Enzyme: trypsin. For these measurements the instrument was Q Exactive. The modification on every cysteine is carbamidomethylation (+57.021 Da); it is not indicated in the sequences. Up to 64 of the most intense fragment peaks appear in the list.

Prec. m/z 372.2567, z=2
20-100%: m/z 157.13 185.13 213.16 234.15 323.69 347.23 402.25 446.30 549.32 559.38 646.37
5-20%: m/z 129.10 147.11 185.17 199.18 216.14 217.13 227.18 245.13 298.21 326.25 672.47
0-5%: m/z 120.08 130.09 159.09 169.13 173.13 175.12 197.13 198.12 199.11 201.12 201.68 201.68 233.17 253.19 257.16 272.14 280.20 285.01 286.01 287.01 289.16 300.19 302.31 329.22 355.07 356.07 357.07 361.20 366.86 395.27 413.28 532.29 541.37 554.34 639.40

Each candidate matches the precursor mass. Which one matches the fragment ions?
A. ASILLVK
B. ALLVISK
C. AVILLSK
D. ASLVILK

(B)
In terms of matched b and y ions, the counts are 2 for A, 9 for B, 4 for C and 2 for D.

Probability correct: 0.99
Peaks accounted for: 129.10 y1-H2O; 130.09 y1-NH3; 147.11 y1; 157.13 a2; 173.13 internal IS-CO; 185.13 b2; 185.17 internal LV-CO; 199.18 internal LL-CO; 201.12 internal IS; 213.16 internal LV; 216.14 y2-H2O; 227.18 internal LL; 234.15 y2; 280.20 y5(2+); 298.21 b3; 300.19 internal VIS; 326.25 internal LLV; 329.22 y3-H2O; 347.23 y3; 413.28 internal LVIS; 446.30 y4; 541.37 y5-H2O; 559.38 y5; 672.47 y6